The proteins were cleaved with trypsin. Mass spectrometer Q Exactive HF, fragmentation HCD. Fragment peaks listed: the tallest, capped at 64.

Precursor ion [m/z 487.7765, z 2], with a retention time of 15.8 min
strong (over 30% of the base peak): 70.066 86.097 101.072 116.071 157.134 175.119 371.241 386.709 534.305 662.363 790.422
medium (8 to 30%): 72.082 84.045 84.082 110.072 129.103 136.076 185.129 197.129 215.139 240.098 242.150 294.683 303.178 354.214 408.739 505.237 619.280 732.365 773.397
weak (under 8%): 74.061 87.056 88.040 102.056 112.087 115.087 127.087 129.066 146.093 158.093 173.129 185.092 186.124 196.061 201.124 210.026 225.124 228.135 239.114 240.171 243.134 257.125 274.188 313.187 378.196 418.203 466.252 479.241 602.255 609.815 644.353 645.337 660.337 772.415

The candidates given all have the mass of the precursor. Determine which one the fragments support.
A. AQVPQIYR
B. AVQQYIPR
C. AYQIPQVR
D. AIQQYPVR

Final answer: D, AIQQYPVR.

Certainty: confident
Fragment assignments: immonium P = 70.066; immonium V = 72.082; immonium Q-NH3 = 84.045; immonium L/I = 86.097; immonium Q = 101.072; immonium R-NH3 = 112.087; immonium Y = 136.076; a2 = 157.134; y1-NH3 = 158.093; y1 = 175.119; b2 = 185.129; int. PV = 197.129; int. IQ = 242.150; int. QQ = 257.125; y2 = 274.188; b3 = 313.187; y3-NH3 = 354.214; y3 = 371.241; y4 = 534.305; y5-NH3 = 645.337; y5 = 662.363; y6-NH3 = 773.397; y6 = 790.422